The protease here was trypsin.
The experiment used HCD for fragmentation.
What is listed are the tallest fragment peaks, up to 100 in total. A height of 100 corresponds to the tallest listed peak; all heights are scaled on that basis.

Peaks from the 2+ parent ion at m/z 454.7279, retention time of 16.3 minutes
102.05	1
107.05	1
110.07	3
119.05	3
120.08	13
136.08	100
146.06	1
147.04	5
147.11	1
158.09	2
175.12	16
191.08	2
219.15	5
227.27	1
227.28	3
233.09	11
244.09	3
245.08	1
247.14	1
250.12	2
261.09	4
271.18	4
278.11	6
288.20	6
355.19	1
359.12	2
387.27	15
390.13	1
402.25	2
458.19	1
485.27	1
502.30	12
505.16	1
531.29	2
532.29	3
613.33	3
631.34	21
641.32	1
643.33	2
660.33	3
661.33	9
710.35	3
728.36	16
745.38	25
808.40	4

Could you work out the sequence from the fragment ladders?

For the precursor at m/z 454.7279 in charge state 2+, the neutral mass is 907.441 Da.

y series, reading in from the C-terminus, initial value water plus a proton (19.018):
y1 175.12: +156.10 = R
y2 288.20: +113.08 = L/I
y3 387.27: +99.07 = V
y4 502.30: +115.03 = D
y5 631.34: +129.04 = E
y6 745.38: +114.04 = N
Beyond the last y ion, up to the whole peptide (MH+): 163.07 = Y

The spectrum matches YNEDVLR, whose calculated mass is 907.440 Da. The ladders do not distinguish L from I.

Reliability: 99%
Assignments: 102.05 (immonium E) | 136.08 (immonium Y) | 158.09 (y_1-NH3) | 175.12 (y_1) | 244.09 (int. NE) | 245.08 (int. ED) | 250.12 (a_2) | 261.09 (b_2-NH3) | 271.18 (y_2-NH3) | 278.11 (b_2) | 288.20 (y_2) | 359.12 (int. NED) | 387.27 (y_3) | 390.13 (b_3-NH3) | 458.19 (int. NEDV) | 485.27 (y_4-NH3) | 502.30 (y_4) | 505.16 (b_4-NH3) | 613.33 (y_5-H2O) | 631.34 (y_5) | 728.36 (y_6-NH3) | 745.38 (y_6)